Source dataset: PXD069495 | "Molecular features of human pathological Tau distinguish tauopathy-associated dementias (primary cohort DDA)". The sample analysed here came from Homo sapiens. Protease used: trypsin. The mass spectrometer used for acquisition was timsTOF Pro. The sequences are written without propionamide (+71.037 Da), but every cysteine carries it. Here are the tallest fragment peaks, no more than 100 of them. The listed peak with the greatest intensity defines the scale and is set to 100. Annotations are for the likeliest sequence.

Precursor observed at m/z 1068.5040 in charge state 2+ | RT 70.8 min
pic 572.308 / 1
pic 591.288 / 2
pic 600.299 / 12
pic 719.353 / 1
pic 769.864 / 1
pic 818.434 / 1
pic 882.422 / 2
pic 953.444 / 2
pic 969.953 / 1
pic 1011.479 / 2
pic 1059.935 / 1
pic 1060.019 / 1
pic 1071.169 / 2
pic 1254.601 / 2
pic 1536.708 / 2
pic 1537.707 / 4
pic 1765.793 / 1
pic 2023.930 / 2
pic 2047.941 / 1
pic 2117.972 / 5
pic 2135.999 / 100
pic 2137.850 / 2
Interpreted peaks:
ion	m/z
prec	2135.999
b7	600.299
y7	953.444
y4	591.288
b12	1011.479
y6	882.422
y14	1536.708
b15	1254.601
y17	1765.793
y5	719.353
a7	572.308
Putative peptide: LSGLGGDPGADATAAYQELCR (confidence 90%)
Modifications: only the fixed ones | Chemical formula: C89H142N26O33S | Calculated mass: 2134.9953 Da | Precursor mass error: -0.9 ppm | Bond coverage: 7 of 20 | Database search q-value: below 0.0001 | Protein: Receptor-type tyrosine-protein phosphatase N2 (PTPRN2, Q92932) | Protein positions: 651-671 | Measured neutral mass: 2134.993 Da | Residues the ladder does not order: L1-L4, G5-D7, P8-A12, T13-A14, E18-R21